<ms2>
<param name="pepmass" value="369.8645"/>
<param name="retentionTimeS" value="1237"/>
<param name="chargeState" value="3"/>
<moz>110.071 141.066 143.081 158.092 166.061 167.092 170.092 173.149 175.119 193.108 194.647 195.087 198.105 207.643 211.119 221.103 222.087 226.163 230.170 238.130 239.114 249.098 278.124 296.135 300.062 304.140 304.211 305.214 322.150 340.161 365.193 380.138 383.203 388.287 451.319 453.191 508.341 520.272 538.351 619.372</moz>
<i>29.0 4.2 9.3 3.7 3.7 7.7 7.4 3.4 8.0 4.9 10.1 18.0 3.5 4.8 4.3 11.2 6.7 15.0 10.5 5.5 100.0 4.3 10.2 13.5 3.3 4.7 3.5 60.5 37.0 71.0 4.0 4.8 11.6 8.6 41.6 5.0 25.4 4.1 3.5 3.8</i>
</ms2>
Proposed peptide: THTMEGK(+304.21) (prob. 90%)
Modified residues: a TMTpro tag on K7
Molecular formula: C40[13C]7H79N11[15N]2O15S
Calculated monoisotopic mass: 1106.5715 Da
Error: +0.2 ppm
Explained intensity: 68%
Bond coverage: 4 of 6
Order not shown by the fragments: T1-H2, M4-E5
Fragment assignments: {"imm H": 110.071, "a2+": 211.119, "b2-H2O+": 221.103, "y1++": 226.163, "b2+": 239.114, "cleaved tag": 305.214, "b3-H2O+": 322.150, "b3+": 340.161, "y1+": 451.319, "b4-H2O+": 453.191, "y2+": 508.341, "y3-H2O+": 619.372}

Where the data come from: Material from Mus musculus was analysed. Recorded for this sample: material: chondrocytes; extract: total protein (unenriched); fraction: 03. For digestion, trypsin was used. Tandem mass spectra were obtained on Orbitrap Fusion Lumos.